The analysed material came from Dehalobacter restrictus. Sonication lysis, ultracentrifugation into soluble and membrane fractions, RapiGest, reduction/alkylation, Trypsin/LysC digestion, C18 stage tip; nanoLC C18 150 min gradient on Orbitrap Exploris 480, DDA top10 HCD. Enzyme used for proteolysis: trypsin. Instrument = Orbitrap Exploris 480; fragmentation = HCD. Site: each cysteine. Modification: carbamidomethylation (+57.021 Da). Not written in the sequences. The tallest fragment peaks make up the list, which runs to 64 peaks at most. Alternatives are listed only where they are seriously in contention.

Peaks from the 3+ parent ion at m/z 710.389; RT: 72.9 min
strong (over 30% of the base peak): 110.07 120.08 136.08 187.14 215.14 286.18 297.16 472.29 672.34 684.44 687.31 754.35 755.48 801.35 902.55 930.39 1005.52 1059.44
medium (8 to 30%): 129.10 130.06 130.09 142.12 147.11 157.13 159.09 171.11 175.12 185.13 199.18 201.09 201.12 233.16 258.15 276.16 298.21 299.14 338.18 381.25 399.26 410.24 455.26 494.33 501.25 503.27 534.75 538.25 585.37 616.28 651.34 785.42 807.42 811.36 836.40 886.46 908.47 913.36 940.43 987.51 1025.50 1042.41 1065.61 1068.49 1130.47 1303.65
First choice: TIALLLNSPSNPTGVLFDEK [99%]
Modifications: none; Molecular formula: C96H157N23O31; Share of listed intensity explained: 37%; Backbone bonds with an ion: 11 of 19; Protein: Aminotransferase (GQ588_02985, A0A857DFL7); Residues whose order the peaks leave open: T1-I2, L5-S8, P9-N11, G14-V15, F17-D18
Matched peaks:
y1 147.11
y2 276.16
y4 538.25
y5 651.34
y7 807.42
y8 908.47
y9 1005.52
y9++ 503.27
y12 1303.65
b2 215.14
b3 286.18
b4 399.26
y1-H2O 129.10
y1-NH3 130.09
y2-H2O 258.15
y9-H2O 987.51
b4-H2O 381.25
b5-H2O 494.33
a2 187.14
int. IAL 298.21
int. NSP 299.14
imm. F 120.08